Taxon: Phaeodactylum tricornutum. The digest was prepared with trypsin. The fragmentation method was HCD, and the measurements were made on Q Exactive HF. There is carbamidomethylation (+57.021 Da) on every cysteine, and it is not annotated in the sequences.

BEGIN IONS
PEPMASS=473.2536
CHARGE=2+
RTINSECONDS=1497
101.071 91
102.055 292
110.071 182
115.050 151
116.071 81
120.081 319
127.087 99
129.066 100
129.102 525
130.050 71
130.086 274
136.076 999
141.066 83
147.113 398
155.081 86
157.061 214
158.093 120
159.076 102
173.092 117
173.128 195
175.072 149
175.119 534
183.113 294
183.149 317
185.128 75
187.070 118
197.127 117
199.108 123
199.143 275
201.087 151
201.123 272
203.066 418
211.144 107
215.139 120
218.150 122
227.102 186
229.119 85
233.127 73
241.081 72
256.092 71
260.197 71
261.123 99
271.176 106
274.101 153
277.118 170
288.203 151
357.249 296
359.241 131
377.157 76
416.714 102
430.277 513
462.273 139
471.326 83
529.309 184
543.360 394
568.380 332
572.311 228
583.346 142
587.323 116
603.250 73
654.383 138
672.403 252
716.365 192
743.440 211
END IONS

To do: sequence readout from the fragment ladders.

Charge 2+ and m/z 473.2536 put the neutral mass of the precursor at 944.493 Da.

y series, reading in from the C-terminus, initial value water plus a proton (19.018):
y1 175.119: +156.101 = R
y2 288.203: +113.084 = L/I
y3 359.241: +71.038 = A
y4 430.277: +71.036 = A
y5 543.360: +113.083 = L/I
y6 672.403: +129.043 = E
y7 743.440: +71.037 = A
Beyond the last y ion, up to the whole peptide (MH+): 202.06 = a gap consistent with A + M, or D + S

b-ion ladder, read starting at the N-terminus, from a single proton (1.007):
b2 203.066: +202.059 = a gap consistent with A + M, or D + S
b3 274.101: +71.035 = A

From these steps alone: {202.059}AELAALR. I and L are not distinguished.

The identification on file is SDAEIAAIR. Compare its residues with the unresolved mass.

202.059: SD, 202.059 by calculation
Peptide mass: 944.493 Da (calculated).

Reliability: 99%
Assigned peaks: immonium E at 102.06; y1-NH3 at 158.09; a2 at 175.07; y1 at 175.12; b2 at 203.07; b3-H2O at 256.09; y2-NH3 at 271.18; b3 at 274.10; y2 at 288.20; y3 at 359.24; y4 at 430.28; y5 at 543.36; y6 at 672.40; y7 at 743.44